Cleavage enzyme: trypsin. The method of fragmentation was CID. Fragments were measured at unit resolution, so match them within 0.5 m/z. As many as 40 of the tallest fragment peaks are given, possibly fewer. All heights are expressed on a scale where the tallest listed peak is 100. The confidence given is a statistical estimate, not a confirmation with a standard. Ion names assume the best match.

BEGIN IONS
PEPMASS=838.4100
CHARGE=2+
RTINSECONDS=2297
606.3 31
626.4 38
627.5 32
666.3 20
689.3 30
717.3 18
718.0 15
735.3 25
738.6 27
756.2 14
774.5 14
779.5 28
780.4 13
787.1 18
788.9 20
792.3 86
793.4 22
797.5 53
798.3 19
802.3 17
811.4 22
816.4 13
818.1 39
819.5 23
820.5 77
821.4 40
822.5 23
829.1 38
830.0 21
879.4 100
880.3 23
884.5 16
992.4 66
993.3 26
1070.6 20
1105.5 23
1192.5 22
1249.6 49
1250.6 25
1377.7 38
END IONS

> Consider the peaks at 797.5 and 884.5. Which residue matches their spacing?
A gap of 87.0 fits serine (S), residue mass 87.0.

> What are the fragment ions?
y6 606.3 | b8-H2O 666.3 | y14^2 689.3 | y7-H2O 717.3 | y7 735.3 | y16^2 774.5 | b9-H2O 779.5 | y8 792.3 | y8 iso1 793.4 | b9 797.5 | precursor-H2O^2 829.1 | y9 879.4 | y9 iso1 880.3 | b10 884.5 | y10 992.4 | y10 iso1 993.3 | b12 1070.6 | y11 1105.5 | y12 1192.5 | y13 1249.6 | y13 iso1 1250.6 | y14 1377.7

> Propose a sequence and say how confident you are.
GAAVQGSILSGEGGDETK
Certainty: 99%